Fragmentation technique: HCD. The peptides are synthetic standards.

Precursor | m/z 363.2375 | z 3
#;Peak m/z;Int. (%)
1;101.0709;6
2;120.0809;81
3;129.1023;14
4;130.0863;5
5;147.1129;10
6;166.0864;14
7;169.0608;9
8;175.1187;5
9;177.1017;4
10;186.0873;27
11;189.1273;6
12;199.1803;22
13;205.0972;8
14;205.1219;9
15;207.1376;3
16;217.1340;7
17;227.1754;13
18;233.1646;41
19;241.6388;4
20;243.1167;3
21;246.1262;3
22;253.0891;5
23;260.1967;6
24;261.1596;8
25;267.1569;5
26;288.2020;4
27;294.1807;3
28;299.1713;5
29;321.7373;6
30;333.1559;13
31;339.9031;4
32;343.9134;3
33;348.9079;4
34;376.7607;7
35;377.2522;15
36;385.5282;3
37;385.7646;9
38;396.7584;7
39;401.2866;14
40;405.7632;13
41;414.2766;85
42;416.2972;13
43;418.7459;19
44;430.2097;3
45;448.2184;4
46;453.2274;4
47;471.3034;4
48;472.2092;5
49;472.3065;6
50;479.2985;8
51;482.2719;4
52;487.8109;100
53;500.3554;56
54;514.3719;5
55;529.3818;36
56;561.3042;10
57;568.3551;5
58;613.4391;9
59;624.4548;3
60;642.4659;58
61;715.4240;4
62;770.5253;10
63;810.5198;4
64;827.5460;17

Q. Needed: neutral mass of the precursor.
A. M = (m/z − 1.00728) × 3 = 1086.691 Da.

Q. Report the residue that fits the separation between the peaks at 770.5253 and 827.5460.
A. The two peaks differ by 57.0207; this matches glycine (G), residue mass 57.0215.

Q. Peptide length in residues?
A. 9 amino acid residues.

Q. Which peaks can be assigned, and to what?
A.
147.11,y1 +K
260.20,y2 +L
416.30,y3 +R
529.38,y4 +L
642.47,y5 +L
321.74,y5(2+)
770.53,y6 +Q
385.76,y6(2+)
827.55,y7 +G
414.28,y7(2+)
487.81,y8(2+) +F
261.16,b2 +LF
471.30,b8(2+)
129.10,y1-18
130.09,y1-17
377.25,y6-17(2+)
810.52,y7-17
405.76,y7-17(2+)
479.30,y8-17(2+)
233.16,a2
177.10,internal-FG-28
186.09,internal-GQ
199.18,internal-LL-28
205.10,internal-FG
227.18,internal-LL
299.17,internal-GQL
333.16,internal-FGQ
101.07,immonium Q
120.08,immonium F

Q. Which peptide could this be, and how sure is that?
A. LFGQLLRLK
Certainty: confident, 99%
Other contenders: -

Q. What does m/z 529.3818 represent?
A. What appears at m/z 529.3818 is y4, namely the last 4 residues (LRLK), charge 1+.